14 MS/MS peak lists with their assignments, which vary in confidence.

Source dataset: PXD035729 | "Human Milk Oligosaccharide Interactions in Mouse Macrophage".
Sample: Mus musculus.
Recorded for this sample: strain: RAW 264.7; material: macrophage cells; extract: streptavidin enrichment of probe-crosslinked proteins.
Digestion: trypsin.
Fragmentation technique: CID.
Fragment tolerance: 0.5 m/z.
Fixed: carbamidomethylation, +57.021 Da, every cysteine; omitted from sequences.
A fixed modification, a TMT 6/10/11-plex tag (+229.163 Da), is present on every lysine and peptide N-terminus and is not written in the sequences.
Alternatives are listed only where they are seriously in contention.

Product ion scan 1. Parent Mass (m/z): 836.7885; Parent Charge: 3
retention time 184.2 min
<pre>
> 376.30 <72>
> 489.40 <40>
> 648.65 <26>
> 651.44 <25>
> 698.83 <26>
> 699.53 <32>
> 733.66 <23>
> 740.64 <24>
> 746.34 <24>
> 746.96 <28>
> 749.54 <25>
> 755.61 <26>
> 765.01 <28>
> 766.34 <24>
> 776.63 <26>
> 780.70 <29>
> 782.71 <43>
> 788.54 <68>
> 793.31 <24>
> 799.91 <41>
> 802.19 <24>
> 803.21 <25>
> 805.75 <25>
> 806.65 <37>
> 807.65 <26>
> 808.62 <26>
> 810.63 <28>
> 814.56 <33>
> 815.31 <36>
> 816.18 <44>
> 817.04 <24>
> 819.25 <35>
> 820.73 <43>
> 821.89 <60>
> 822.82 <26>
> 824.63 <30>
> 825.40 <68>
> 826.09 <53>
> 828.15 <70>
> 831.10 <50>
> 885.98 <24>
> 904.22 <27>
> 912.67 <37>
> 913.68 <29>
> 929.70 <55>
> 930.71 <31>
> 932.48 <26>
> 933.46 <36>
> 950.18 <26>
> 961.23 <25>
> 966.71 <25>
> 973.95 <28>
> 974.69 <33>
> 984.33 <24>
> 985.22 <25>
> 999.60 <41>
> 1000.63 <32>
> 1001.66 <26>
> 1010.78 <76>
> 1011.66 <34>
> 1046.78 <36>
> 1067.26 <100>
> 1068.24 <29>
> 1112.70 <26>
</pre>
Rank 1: WSFVYVFHTLGQYFQK (0.99)
Calculated mass: 2507.3407 Da; Error: +1.2 ppm; Intensity explained: 26%; Order taken from the database: W1-Y5, V6-H8, G11-Q12, F14-Q15
Matched peaks: b15²⁺ 1067.26 | y1 376.30 | b13²⁺ 929.70 | precursor-H2O³⁺ 831.10 | y6 999.60 | b5 912.67 | y4 814.56 | y6 iso1 1000.63 | b8²⁺ 648.65 | b9²⁺ or y15³⁺ 698.83 | y7 1112.70 | b10²⁺ 755.61 | y3 651.44 | b4 or y10²⁺ 749.54 | y10-H2O²⁺ 740.64

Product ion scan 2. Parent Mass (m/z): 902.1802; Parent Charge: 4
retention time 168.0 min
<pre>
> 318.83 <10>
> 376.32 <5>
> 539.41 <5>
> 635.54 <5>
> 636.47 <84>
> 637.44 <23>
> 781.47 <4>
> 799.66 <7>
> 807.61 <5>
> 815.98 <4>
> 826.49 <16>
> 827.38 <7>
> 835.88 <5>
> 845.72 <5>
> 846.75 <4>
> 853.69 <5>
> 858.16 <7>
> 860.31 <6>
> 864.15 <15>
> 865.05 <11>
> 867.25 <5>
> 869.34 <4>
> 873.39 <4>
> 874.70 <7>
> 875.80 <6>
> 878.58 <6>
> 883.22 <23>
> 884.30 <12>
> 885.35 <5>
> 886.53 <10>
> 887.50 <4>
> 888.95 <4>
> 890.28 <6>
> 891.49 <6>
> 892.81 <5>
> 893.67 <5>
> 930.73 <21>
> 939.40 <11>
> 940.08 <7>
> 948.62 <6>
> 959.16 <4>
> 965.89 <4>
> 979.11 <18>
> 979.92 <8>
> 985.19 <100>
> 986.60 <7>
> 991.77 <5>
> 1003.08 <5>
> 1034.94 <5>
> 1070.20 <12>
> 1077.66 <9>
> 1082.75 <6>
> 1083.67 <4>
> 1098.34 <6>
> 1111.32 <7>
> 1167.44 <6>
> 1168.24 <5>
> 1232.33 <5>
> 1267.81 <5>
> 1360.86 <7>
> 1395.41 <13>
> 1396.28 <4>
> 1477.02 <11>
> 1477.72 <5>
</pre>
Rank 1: GCGGGYMTEAFQYIIDNGGIEADASYPYK (0.90)
Calculated mass: 3604.6896 Da; Error: +0.6 ppm; Intensity explained: 40%; Order taken from the database: G1-Y6, M7-Y13, I15-D16, N17-G18, I20-E21, D23-A24
Matched peaks: y3 636.47 | b14²⁺ 883.22 | y3 iso1 637.44 | b15-H2O²⁺ 930.73 | b13²⁺ 826.49 | b25-H2O²⁺ 1395.41 | b26-H2O²⁺ 1477.02 | y5 886.53 | y3²⁺ 318.83 | y4 799.66 | b19²⁺ 1111.32 | b18²⁺ 1082.75 | b22²⁺ 1267.81 | y13²⁺ 807.61 | y2 539.41 | y1 376.32 | b21²⁺ 1232.33 | y5 iso1 887.50 | b6 781.47

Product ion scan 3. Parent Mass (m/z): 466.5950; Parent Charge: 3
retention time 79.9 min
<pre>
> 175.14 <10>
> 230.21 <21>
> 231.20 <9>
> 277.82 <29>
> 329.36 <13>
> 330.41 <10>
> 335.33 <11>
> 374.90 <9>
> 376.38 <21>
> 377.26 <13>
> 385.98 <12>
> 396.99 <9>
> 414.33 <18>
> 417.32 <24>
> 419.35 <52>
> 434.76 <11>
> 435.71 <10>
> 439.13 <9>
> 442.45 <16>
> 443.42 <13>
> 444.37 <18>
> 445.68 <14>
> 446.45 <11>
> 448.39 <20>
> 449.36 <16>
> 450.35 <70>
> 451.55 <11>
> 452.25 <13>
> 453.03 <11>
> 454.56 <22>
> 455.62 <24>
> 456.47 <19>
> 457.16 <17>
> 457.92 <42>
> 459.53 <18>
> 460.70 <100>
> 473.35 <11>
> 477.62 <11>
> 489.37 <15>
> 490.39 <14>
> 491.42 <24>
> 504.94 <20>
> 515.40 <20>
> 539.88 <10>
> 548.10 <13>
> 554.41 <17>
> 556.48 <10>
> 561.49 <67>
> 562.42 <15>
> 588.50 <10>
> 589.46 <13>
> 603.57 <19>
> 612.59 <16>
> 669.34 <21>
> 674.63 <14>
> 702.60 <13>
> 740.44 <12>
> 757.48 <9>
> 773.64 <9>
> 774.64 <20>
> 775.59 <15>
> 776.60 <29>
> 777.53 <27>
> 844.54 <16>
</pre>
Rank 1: ALFPADHIER (0.99)
Calculated mass: 1396.7666 Da; Error: -2.4 ppm; Intensity explained: 34%; Order taken from the database: A1-L2
Matched peaks: precursor-H2O³⁺ 460.70 | b3 561.49 | y7²⁺ 419.35 | y3 417.32 | b7²⁺ 491.42 | y5 669.34 | b2 414.33 | y4 554.41 | b6 844.54 | b9²⁺ 612.59 | b3 iso1 562.42 | b8²⁺ 548.10 | y6 740.44 | y5²⁺ 335.33 | y1 175.14

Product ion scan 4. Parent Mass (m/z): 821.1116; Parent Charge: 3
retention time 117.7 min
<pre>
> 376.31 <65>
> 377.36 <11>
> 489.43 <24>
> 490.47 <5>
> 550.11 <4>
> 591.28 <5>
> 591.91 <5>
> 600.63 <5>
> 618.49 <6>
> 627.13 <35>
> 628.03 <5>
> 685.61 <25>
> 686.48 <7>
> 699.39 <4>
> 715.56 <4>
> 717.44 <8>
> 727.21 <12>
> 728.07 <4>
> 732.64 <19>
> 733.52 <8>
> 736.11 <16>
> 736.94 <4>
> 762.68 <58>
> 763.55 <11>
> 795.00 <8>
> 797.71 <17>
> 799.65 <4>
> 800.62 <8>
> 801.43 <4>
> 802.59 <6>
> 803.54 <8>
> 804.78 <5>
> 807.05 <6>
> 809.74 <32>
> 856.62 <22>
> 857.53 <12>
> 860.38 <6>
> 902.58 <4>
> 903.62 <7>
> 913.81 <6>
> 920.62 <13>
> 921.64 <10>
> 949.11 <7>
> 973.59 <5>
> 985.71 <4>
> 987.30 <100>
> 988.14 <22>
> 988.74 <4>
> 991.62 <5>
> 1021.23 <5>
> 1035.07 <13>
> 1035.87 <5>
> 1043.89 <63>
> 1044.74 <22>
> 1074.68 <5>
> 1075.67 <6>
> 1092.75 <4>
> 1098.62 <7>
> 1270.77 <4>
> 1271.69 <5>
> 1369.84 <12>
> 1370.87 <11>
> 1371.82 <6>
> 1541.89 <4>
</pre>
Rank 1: GEFTGTYITAVTATSNEIK (0.99)
Calculated mass: 2460.3154 Da; Error: -1.0 ppm; Intensity explained: 67%; Order taken from the database: G1-Y7, T9-A10, T14-S15
Matched peaks: b17²⁺ 987.30 | y1 376.31 | b18²⁺ 1043.89 | b13-H2O²⁺ 762.68 | b10-H2O²⁺ 627.13 | b11²⁺ 685.61 | y2 489.43 | b15-H2O²⁺ 856.62 | y4 732.64 | b12²⁺ 736.11 | y6 920.62 | b11 1369.84 | b12-H2O²⁺ 727.21 | y1 iso1 377.36 | b11 iso1 1370.87 | y4 iso1 733.52 | y6-NH3 903.62 | b8 1098.62 | y5-NH3 802.59 | y8-NH3 1075.67 | y3 618.49 | y2 iso1 490.47 | y7 991.62 | y7-H2O 973.59 | y8-H2O 1074.68 | y8 1092.75 | b10 1270.77 | y6-H2O 902.58 | b7 985.71 | y4-NH3 715.56 | b13 1541.89

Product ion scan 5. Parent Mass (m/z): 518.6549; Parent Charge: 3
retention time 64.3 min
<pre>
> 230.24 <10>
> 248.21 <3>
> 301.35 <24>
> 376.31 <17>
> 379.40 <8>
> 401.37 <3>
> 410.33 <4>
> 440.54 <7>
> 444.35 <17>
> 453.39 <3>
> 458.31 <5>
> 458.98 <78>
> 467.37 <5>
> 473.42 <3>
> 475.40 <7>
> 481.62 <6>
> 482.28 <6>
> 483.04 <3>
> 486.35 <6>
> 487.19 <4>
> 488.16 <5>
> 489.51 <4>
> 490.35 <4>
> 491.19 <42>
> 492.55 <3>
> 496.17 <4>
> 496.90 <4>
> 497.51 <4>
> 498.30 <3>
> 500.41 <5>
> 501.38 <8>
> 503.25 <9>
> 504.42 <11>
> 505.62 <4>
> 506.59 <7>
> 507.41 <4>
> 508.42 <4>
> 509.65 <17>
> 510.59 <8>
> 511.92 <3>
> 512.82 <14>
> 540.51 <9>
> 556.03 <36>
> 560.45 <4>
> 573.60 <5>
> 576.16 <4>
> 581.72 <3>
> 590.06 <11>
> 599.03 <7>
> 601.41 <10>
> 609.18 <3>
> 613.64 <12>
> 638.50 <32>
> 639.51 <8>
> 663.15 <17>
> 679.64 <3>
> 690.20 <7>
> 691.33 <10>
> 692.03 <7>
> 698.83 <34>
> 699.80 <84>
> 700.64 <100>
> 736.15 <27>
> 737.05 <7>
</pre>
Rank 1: VDKDYVK (0.98)
Calculated mass: 1552.9433 Da; Error: -0.3 ppm; Intensity explained: 32%; Order taken from the database: K3-D4
Matched peaks: b4²⁺ 458.98 | y5²⁺ 556.03 | y3 638.50 | a1 301.35 | y1 376.31 | b2 444.35 | precursor-H2O³⁺ 512.82 | y6²⁺ 613.64 | b6²⁺ 590.06 | b5²⁺ 540.51 | y3 iso1 639.51 | y2 475.40

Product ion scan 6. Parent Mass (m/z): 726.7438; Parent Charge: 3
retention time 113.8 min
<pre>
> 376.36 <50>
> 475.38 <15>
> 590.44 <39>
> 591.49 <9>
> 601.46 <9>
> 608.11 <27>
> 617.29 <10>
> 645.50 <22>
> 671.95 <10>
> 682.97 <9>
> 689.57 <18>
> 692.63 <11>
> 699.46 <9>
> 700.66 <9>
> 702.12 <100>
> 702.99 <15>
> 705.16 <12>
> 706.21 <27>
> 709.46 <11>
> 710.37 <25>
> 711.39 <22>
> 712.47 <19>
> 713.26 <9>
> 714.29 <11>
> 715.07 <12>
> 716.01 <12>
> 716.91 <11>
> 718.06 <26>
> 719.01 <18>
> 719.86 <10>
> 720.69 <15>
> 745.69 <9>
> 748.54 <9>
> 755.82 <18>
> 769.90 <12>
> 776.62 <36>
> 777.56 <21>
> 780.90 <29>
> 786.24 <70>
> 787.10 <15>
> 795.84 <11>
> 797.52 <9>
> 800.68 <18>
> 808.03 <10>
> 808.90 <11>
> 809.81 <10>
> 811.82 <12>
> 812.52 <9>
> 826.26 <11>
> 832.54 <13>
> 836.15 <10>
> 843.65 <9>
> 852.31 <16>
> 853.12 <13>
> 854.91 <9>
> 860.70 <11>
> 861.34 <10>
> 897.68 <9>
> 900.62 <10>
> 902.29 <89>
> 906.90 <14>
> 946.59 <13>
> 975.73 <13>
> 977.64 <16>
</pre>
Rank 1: SLQAFSNPSAGISVDVK (0.90)
Calculated mass: 2177.2098 Da; Error: -0.1 ppm; Intensity explained: 42%; Order taken from the database: S1-N7, P8-A10, I12-S13
Matched peaks: y12²⁺ or b12²⁺ 702.12 | b16²⁺ 902.29 | b14-H2O²⁺ 786.24 | y1 376.36 | y3 590.44 | y5 or b5 776.62 | b11²⁺ 645.50 | y4 689.57 | b7 977.64 | y2 475.38 | y7 946.59 | y3 iso1 591.49 | y10²⁺ or a4 601.46 | b13²⁺ 745.69

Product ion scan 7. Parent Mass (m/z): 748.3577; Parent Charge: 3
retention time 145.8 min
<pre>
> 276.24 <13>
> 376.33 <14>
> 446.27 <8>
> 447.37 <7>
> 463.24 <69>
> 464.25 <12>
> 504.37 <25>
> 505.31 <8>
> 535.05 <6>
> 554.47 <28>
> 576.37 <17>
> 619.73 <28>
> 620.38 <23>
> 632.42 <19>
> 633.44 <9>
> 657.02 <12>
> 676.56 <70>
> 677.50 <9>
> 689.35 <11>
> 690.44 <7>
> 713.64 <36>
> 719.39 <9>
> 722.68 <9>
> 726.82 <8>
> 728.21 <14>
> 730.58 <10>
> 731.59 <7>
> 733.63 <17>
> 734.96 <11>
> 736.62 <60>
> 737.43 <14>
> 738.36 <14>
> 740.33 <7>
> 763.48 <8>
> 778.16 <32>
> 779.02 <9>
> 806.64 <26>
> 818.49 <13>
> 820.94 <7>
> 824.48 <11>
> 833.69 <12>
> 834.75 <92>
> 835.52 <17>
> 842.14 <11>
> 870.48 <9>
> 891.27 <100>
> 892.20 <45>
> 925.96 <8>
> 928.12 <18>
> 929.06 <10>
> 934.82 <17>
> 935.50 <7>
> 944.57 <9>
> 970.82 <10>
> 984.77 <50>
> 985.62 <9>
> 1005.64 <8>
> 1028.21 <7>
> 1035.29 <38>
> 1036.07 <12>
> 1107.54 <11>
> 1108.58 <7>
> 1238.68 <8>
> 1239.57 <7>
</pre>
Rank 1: EEMPVEYMLEMQDITR (0.90)
Calculated mass: 2242.0523 Da; Error: -0.4 ppm; Intensity explained: 30%; Order taken from the database: E1-E6
Matched peaks: b9²⁺ 676.56 | b14²⁺ 984.77 | b15²⁺ 1035.29 | b8²⁺ 619.73 | b11²⁺ 806.64 | y4 504.37 | y5 632.42 | b13²⁺ 928.12 | y2 276.24 | b7 1107.54 | y5 iso1 633.44 | b12²⁺ 870.48 | b6 944.57 | y6 763.48 | b8 1238.68 | y4 iso1 505.31 | y8 1005.64 | b8 iso1 1239.57 | b7 iso1 1108.58

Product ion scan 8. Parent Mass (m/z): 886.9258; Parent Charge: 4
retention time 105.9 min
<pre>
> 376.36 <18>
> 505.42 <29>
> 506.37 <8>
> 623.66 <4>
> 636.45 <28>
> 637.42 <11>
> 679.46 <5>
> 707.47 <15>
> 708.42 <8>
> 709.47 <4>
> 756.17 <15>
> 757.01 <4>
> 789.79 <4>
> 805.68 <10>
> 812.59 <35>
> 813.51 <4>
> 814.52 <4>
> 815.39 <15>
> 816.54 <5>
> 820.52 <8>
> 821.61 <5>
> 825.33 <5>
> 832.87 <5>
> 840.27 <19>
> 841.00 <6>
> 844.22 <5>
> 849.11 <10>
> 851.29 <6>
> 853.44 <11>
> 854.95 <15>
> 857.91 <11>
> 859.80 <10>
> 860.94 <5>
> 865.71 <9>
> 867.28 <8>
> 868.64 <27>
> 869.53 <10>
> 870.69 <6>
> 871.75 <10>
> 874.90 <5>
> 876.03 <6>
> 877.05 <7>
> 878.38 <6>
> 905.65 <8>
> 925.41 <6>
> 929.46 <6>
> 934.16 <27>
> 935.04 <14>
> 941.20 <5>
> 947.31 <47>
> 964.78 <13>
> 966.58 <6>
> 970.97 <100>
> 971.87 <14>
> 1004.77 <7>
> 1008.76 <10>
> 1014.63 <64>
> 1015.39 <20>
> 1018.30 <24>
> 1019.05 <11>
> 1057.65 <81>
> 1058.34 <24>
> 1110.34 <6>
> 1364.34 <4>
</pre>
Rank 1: NSM[Oxidation]HVDMADEAYSIGPAPSQQSYLAMEK (0.80) / NSMHVDM[Oxidation]ADEAYSIGPAPSQQSYLAMEK (0.15)
The doubt is over which residue is modified.
Matched peaks for the first candidate: b18-H2O²⁺ 1057.65 | y2 505.42 | y3 636.45 | b15²⁺ 934.16 | y14²⁺ 868.64 | b17²⁺ 1018.30 | y1 376.36 | y4 707.47 | y11²⁺ 756.17 | y3 iso1 637.42 | b12²⁺ 805.68 | b13²⁺ 849.11 | y2 iso1 506.37 | y5 820.52 | b14²⁺ 905.65 | y4 iso1 708.42 | b19²⁺ 1110.34 | b6 929.46 | y6-NH3 966.58 | y5 iso1 821.61 | b5 814.52

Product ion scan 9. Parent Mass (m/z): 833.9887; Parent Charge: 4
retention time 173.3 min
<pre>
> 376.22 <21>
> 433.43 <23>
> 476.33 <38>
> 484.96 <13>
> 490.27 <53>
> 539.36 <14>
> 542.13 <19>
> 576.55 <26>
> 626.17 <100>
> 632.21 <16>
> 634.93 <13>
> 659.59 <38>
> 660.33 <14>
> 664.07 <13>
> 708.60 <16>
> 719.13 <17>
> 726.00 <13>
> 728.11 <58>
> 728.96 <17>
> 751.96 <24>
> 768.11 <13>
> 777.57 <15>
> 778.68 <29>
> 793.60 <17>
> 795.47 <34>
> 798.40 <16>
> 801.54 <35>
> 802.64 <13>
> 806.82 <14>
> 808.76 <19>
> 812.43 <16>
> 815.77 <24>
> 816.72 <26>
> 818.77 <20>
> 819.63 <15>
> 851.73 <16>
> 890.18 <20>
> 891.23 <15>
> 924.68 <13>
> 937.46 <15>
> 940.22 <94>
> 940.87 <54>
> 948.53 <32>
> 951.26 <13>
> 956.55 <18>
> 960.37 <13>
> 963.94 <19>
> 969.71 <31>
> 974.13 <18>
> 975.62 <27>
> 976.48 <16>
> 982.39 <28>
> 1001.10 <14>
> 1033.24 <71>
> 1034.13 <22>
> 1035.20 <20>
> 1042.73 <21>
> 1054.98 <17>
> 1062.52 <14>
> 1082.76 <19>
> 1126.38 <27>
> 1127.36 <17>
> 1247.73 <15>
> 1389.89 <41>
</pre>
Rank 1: LPDLTTVISVDAPLPGTLLLDDIVAAGGK (0.90)
Calculated mass: 3331.9260 Da; Error: -0.1 ppm; Intensity explained: 29%; Order taken from the database: L1-D3, L4-V7, S9-V10, P13-A26
Matched peaks: y17²⁺ 940.22 | y19²⁺ 1033.24 | b12²⁺ 728.11 | y3 490.27 | y26²⁺ 1389.89 | b7 969.71 | y21²⁺ 1126.38 | y18²⁺ 975.62 | y2 433.43 | y1 376.22 | b8 or y20²⁺ 1082.76

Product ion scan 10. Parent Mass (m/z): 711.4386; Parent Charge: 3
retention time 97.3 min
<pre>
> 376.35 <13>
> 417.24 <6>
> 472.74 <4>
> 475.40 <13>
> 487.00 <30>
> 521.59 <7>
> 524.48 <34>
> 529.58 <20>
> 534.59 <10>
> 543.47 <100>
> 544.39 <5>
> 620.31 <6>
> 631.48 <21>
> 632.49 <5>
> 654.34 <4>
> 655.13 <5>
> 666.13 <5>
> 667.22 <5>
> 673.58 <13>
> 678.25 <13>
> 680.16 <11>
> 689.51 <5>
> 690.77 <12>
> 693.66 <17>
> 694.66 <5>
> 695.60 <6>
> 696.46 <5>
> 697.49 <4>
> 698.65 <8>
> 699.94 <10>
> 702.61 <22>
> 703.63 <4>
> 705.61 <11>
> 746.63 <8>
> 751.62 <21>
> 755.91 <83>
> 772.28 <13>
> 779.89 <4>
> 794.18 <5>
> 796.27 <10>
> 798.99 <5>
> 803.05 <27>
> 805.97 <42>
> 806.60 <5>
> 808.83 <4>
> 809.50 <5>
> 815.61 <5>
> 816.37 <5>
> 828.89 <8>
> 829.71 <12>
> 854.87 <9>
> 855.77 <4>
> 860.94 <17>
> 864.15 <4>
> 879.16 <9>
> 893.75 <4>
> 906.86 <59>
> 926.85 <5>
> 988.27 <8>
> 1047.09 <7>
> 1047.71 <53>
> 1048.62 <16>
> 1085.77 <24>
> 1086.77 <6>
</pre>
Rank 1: AKVNTIPGFDGVVK (0.99)
Calculated mass: 2131.2974 Da; Error: -1.6 ppm; Intensity explained: 41%; Order taken from the database: A1-T5, P7-F9, G11-V12
Matched peaks: b6²⁺ 543.47 | y8 1047.71 | y8²⁺ 524.48 | b5²⁺ 487.00 | b6 1085.77 | b10²⁺ 751.62 | y4 631.48 | y8 iso1 1048.62 | y1 376.35 | y2 475.40 | b12²⁺ 829.71 | precursor-H2O³⁺ 705.61 | b13²⁺ 879.16 | y5 746.63 | b6 iso1 1086.77 | y4 iso1 632.49

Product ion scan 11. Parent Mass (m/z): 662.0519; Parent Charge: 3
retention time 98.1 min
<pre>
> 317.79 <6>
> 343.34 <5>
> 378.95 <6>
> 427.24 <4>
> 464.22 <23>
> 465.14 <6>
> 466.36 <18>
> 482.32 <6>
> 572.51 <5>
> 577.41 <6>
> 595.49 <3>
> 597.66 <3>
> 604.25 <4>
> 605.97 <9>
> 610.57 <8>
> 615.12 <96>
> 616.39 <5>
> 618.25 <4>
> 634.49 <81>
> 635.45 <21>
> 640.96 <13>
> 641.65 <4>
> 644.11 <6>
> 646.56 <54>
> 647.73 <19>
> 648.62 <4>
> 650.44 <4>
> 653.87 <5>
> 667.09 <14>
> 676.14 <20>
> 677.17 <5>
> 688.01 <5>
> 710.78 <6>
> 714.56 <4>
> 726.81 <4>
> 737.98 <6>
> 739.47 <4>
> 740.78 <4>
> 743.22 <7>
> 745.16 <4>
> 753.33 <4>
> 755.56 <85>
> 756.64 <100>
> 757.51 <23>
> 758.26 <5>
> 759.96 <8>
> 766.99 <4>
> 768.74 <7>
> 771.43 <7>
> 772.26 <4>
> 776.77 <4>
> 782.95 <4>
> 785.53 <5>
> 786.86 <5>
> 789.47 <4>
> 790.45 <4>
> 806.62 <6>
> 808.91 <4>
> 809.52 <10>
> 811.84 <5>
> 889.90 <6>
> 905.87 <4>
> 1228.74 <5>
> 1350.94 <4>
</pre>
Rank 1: AGLTLAPPEGTLPAPPPR (0.90)
Calculated mass: 1983.1356 Da; Error: -0.9 ppm; Intensity explained: 46%; Order taken from the database: A1-T4, P7-L12, P13-A14, P15-R18
Matched peaks: b6 756.64 | y12²⁺ 615.12 | y6 634.49 | y6 iso1 635.45 | b12²⁺ 676.14 | y4 466.36 | b12-H2O²⁺ 667.09 | y12-H2O²⁺ 605.97 | b11-H2O²⁺ 610.57 | b4 572.51 | y12 1228.74 | b12 1350.94 | y13²⁺ 650.44

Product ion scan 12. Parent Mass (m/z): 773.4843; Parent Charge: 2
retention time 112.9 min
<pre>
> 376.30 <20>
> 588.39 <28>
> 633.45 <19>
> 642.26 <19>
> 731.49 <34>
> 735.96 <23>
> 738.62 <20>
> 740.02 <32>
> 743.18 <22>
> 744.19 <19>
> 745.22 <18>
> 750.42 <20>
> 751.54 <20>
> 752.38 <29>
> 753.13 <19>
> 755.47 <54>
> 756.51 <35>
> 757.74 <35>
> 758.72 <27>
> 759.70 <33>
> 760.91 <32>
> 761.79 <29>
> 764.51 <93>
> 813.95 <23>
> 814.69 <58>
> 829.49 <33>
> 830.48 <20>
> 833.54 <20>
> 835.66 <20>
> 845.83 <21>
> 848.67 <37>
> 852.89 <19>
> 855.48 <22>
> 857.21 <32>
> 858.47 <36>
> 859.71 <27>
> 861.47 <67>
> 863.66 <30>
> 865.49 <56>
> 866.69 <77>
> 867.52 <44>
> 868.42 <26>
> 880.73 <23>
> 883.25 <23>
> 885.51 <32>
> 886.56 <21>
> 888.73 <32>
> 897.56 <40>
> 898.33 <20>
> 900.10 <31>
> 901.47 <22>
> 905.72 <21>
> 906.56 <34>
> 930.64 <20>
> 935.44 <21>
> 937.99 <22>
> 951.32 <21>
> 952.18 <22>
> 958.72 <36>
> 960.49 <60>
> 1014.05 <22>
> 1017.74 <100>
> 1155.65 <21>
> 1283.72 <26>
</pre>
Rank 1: GIAGTLTDIVK (0.60) / anything else (0.40)
Matched peaks: precursor-H2O²⁺ 764.51 | b8 958.72 | y3 588.39 | y1 376.30

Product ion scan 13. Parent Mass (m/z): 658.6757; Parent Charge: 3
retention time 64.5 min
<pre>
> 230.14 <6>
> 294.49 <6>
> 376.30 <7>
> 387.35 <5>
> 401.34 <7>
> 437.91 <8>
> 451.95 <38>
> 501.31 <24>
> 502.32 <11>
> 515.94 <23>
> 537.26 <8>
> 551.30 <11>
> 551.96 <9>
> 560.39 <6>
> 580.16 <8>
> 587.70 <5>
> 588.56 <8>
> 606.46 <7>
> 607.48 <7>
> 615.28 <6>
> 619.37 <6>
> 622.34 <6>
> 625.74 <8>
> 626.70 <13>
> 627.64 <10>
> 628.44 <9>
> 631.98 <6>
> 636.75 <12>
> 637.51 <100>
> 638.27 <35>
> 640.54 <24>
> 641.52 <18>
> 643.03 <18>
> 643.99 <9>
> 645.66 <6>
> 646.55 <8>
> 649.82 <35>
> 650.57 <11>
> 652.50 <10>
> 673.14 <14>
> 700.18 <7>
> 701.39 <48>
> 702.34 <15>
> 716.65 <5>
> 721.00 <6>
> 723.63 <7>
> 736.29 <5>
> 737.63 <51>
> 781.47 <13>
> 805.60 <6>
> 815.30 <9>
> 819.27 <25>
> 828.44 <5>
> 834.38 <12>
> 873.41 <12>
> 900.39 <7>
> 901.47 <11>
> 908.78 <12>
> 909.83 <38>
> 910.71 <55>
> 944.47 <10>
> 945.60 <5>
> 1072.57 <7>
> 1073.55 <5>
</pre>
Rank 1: KWEQAGDAEYYR (0.99)
Calculated mass: 1973.0049 Da; Error: +0.2 ppm; Intensity explained: 45%; Order taken from the database: Y11-R12
Matched peaks: b7²⁺ 637.51 | b9²⁺ 737.63 | y5 701.39 | b3²⁺ 451.95 | b10²⁺ 819.27 | y3 501.31 | b4²⁺ 515.94 | y5 iso1 702.34 | b8²⁺ 673.14 | y7 873.41 | b5²⁺ 551.30 | y3 iso1 502.32 | y8 944.47 | b6²⁺ 580.16 | y9 1072.57 | b1²⁺ 294.49 | b2²⁺ 387.35 | y8 iso1 945.60 | y9 iso1 1073.55

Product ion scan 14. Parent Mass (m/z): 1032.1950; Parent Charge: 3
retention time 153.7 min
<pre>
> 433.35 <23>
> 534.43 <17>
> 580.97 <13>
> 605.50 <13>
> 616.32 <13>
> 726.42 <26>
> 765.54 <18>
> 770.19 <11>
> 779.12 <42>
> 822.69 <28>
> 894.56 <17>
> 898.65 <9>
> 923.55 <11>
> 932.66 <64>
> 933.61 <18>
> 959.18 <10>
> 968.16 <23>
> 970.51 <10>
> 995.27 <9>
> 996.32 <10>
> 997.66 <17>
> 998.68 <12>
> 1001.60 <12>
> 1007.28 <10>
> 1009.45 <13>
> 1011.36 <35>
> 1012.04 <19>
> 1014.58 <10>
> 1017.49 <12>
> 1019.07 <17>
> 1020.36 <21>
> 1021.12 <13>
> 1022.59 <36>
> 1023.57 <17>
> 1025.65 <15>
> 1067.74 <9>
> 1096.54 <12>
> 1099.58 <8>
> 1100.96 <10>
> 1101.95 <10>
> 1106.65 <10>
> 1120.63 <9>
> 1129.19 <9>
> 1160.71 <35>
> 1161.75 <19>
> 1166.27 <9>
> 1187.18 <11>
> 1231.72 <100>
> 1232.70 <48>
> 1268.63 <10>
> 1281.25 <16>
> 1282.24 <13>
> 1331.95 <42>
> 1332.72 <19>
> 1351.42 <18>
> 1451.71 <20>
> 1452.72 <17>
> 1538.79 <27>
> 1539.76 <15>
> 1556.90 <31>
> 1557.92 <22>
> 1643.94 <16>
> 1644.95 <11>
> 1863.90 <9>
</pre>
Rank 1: LGPCLQVYAPEVSPESIMECATGK (0.99)
Calculated mass: 3093.5591 Da; Error: +1.3 ppm; Intensity explained: 66%; Order taken from the database: L1-Q6, P10-V12, P14-I17, G23-K24
Matched peaks: b9 1231.72 | y15²⁺ 932.66 | b9 iso1 1232.70 | b12²⁺ 779.12 | b22²⁺ 1331.95 | b8 1160.71 | b12 1556.90 | b13²⁺ 822.69 | y12 1538.79 | y11²⁺ 726.42 | y2 433.35 | y16²⁺ 968.16 | b12 iso1 1557.92 | y11 1451.71 | b8 iso1 1161.75 | b23-H2O²⁺ 1351.42 | y5 765.54 | y3 534.43 | y11 iso1 1452.72 | y6 894.56 | b7 997.66 | b21²⁺ 1281.25 | b13 1643.94 | y7 1025.65 | y12 iso1 1539.76 | y4 605.50 | b7 iso1 998.68 | y12²⁺ or b12-H2O²⁺ 770.19 | b13 iso1 1644.95 | y15-H2O²⁺ 923.55 | y16-H2O²⁺ 959.18 | b6 898.65 | y15 1863.90 | y8-H2O 1120.63